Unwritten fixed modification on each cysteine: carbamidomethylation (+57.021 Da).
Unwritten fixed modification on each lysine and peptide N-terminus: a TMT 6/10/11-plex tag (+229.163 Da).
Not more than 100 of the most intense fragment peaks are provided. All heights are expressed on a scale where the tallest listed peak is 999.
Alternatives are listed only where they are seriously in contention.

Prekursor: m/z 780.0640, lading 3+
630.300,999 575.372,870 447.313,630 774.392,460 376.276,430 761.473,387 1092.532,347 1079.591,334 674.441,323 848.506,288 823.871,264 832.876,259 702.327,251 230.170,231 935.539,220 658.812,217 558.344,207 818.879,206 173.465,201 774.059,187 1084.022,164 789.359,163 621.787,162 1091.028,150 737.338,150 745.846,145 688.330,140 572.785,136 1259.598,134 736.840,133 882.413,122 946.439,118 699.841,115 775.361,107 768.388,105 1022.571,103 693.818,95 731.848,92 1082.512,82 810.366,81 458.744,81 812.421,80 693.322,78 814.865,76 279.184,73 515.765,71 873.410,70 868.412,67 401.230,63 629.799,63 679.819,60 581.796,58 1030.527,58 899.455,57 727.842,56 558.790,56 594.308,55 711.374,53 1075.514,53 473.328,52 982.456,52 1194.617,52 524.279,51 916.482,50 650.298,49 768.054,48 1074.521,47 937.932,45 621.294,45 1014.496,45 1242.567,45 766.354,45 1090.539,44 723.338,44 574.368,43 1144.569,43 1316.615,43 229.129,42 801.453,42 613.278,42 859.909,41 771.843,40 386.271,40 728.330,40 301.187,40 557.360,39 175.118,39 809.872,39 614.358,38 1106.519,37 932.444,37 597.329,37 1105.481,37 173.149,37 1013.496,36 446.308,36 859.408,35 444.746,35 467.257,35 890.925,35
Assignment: RNNNTSNNN(deam)GSSSSVQAK
Probability: 99%
Alternative assignments: none
Molecular formula: C86[13C]8H158N30[15N]2O37; Calculated mass: 2337.1675 Da; Precursor error: +1.2 ppm; Intensity explained: 72%; Protein match: Protein-lysine N-methyltransferase EFM4 (EFM4, G0S6J0); Residues: 943-960; Taxon: Chaetomium thermophilum; Measured neutral mass: 2337.170 Da
Marked peaks: 376.276 is y1+ +K, 447.313 is y2+ +A, 575.372 is y3+ +Q, 674.441 is y4+ +V, 761.473 is y5+ +S, 848.506 is y6+ +S, 935.539 is y7+ +S, 1022.571 is y8+ +S, 1079.591 is y9+ +G, 1194.617 is y10+ +N(deam), 386.271 is b1+ +R, 614.358 is b3+ +NN, 916.482 is b6+ +NTS, 458.744 is b6++, 1030.527 is b7+ +N, 515.765 is b7++, 1144.569 is b8+ +N, 572.785 is b8++, 1259.598 is b9+ +N(deam), 630.300 is b9++, 1316.615 is b10+ +G, 658.812 is b10++, 702.327 is b11++ +S, 745.846 is b12++ +S, 789.359 is b13++ +S, 832.876 is b14++ +S, 882.413 is b15++ +V, 946.439 is b16++ +Q, 557.360 is y3-H2O+, 558.344 is y3-NH3+, 597.329 is b3-NH3+, 711.374 is b4-NH3+, 812.421 is b5-NH3+, 899.455 is b6-NH3+, 1013.496 is b7-NH3+, 1242.567 is b9-NH3+, 621.294 is b9-H2O++, 621.787 is b9-NH3++, 650.298 is b10-NH3++, 693.322 is b11-H2O++, 693.818 is b11-NH3++, 736.840 is b12-H2O++, 737.338 is b12-NH3++, 823.871 is b14-H2O++, 873.410 is b15-H2O++, 937.932 is b16-NH3++, 774.059 is precursor-H2O+++, 774.392 is precursor-NH3+++, 230.170 is intact tag, 1014.496 is b7-NH3+ isotope

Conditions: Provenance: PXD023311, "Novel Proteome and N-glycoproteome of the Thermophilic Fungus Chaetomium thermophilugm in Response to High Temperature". Organism: Thermochaetoides thermophila. Sample conditions: strain: CGMCC 3.17990; material: mycelium; medium: CCM medium; time: 3 days growth; temperature: 30, 50 and 55 °C mixed in one TMT set; fraction: 3. The proteins had been digested by trypsin. Tandem mass spectra were obtained on Q Exactive Plus by means of HCD fragmentation.